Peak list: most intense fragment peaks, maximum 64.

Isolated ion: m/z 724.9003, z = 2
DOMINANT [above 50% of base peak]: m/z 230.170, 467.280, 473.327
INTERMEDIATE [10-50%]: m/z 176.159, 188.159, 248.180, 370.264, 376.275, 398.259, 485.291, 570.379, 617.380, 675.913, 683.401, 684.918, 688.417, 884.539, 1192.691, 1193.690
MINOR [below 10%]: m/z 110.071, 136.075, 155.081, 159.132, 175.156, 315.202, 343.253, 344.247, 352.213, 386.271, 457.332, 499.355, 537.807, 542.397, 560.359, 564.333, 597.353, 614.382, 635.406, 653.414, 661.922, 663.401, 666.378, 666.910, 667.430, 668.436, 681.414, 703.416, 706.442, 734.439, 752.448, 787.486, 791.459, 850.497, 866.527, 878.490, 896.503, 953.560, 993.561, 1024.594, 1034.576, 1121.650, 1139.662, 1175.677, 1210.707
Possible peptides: {"[+229.1629]-PAS[+79.9663]PVAGSPK[+229.1629]": "99%"}
Molecular formula: C56[13C]8H108N13[15N]2O20P
Matched intensity: 58%
Cleavages seen: 8 of 9
Taxon: Homo sapiens
Annotated peaks:
* 230.17 = cleaved tag
* 370.26 = a2
* 376.28 = y1
* 398.26 = b2
* 467.28 = b3-H3PO4
* 473.33 = y2
* 560.36 = y3
* 564.33 = b4-H3PO4
* 617.38 = y4
* 663.40 = b5-H3PO4
* 675.91 = precursor-H3PO4 2+
* 688.42 = y5
* 734.44 = b6-H3PO4
* 787.49 = y6
* 791.46 = b7-H3PO4
* 866.53 = y7-H2O
* 878.49 = b8-H3PO4
* 884.54 = y7
* 953.56 = y8-H3PO4
* 1024.59 = y9-H3PO4

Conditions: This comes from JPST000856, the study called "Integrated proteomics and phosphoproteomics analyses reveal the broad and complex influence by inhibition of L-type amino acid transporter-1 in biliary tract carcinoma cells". Sample species: Homo sapiens. Cells treated with JPH203 for 1 day; proteins digested, TMT-labelled, phosphopeptides enriched by immobilized metal affinity chromatography (IMAC) or whole proteome analysed; fractionated; LC-MS/MS on Q Exactive with MS2-based TMT quantitation. Conditions of this sample: strain: KKU-213; material: biliary tract cancer cells; extract: IMAC phosphopeptide enrichment. Proteins were subjected to digestion with trypsin. Acquisition instrument: Q Exactive.